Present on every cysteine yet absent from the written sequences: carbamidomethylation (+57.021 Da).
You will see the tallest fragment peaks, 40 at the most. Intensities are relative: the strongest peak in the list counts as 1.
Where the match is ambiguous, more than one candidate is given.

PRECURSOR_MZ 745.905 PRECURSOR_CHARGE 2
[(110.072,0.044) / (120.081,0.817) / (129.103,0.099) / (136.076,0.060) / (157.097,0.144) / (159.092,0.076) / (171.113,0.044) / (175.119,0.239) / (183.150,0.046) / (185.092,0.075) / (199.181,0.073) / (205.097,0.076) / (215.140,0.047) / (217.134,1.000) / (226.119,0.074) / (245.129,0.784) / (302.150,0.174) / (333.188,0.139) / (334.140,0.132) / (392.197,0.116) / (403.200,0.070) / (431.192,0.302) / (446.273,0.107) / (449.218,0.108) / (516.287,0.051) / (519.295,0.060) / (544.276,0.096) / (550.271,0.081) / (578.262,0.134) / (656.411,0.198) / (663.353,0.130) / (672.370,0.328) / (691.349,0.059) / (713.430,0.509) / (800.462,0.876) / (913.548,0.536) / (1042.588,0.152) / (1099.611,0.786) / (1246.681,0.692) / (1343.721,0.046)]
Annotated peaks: 175.12 -> y1 +R | 333.19 -> y3 +SA | 446.27 -> y4 +L | 656.41 -> y6 +PI | 713.43 -> y7 +G | 800.46 -> y8 +S | 913.55 -> y9 +L | 1042.59 -> y10 +E | 1099.61 -> y11 +G | 1246.68 -> y12 +F | 1343.72 -> y13 +P | 672.37 -> y13²⁺ | 245.13 -> b2 +FP | 392.20 -> b3 +F | 449.22 -> b4 +G | 578.26 -> b5 +E | 691.35 -> b6 +L | 217.13 -> a2 | 550.27 -> a5 | 663.35 -> a6 | 205.10 -> int. FG | 302.15 -> int. PFG | 334.14 -> int. FGE | 431.19 -> int. PFGE | 544.28 -> int. PFGEL | 120.08 -> immonium F
Likeliest peptide: FPFGELSGPILSAR
Chance of being right: 99%
Other candidates: none
Mods: none; Formula: C70H107N17O19; Calculated mass: 1489.7929 Da; Matched intensity: 90%; Cleavages seen: 11 of 13; Neutral mass: 1489.795 Da; Order not fixed by the main ion series: P9-I10, S12-A13

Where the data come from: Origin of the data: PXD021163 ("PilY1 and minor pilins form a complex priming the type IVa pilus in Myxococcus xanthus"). In terms of species, the sample is from Myxococcus xanthus DK 1622. Sample details: strain: DK1622 derivative. Digestion: trypsin. Instrument: Q Exactive.